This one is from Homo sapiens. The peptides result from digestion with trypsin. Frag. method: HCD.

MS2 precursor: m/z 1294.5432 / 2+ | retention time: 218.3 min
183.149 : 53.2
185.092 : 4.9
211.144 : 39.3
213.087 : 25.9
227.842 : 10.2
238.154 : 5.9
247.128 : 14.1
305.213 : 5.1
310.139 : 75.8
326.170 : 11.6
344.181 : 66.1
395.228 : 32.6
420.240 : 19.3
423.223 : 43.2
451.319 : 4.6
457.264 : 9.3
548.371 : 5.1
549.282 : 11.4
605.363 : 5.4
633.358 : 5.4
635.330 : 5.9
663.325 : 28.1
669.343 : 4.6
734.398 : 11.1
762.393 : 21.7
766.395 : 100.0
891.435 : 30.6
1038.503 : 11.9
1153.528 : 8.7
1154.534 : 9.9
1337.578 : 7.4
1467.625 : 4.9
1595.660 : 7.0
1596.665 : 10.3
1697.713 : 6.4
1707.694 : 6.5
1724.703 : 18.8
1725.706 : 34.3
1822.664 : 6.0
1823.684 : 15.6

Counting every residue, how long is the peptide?
19 residues in total.

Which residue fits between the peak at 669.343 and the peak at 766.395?
Difference 97.052, in line with proline (P) (residue mass 97.053).

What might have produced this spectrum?
(+304.21)-DENVEFDS(+79.97)DEEEPPDLPLD - near certain, 99%

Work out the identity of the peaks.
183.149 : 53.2 internal LP-CO
185.092 : 4.9 internal PD-CO
211.144 : 39.3 internal LP
213.087 : 25.9 internal PD
227.842 : 10.2 unassigned
238.154 : 5.9 unassigned
247.128 : 14.1 y2
305.213 : 5.1 cleaved tag
310.139 : 75.8 internal PPD
326.170 : 11.6 y3-H2O
344.181 : 66.1 y3
395.228 : 32.6 unassigned
420.240 : 19.3 b1
423.223 : 43.2 internal PPDL
451.319 : 4.6 unassigned
457.264 : 9.3 y4
548.371 : 5.1 unassigned
549.282 : 11.4 b2
605.363 : 5.4 unassigned
633.358 : 5.4 internal PPDLPL
635.330 : 5.9 a3
663.325 : 28.1 b3
669.343 : 4.6 y6
734.398 : 11.1 a4
762.393 : 21.7 b4
766.395 : 100.0 y7
891.435 : 30.6 b5
1038.503 : 11.9 b6
1153.528 : 8.7 b7
1154.534 : 9.9 b7 iso1
1337.578 : 7.4 b9-H3PO4
1467.625 : 4.9 unassigned
1595.660 : 7.0 b11-H3PO4
1596.665 : 10.3 b11-H3PO4 iso1
1697.713 : 6.4 unassigned
1707.694 : 6.5 unassigned
1724.703 : 18.8 b12-H3PO4
1725.706 : 34.3 b12-H3PO4 iso1
1822.664 : 6.0 unassigned
1823.684 : 15.6 unassigned

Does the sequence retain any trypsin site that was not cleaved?
It has none.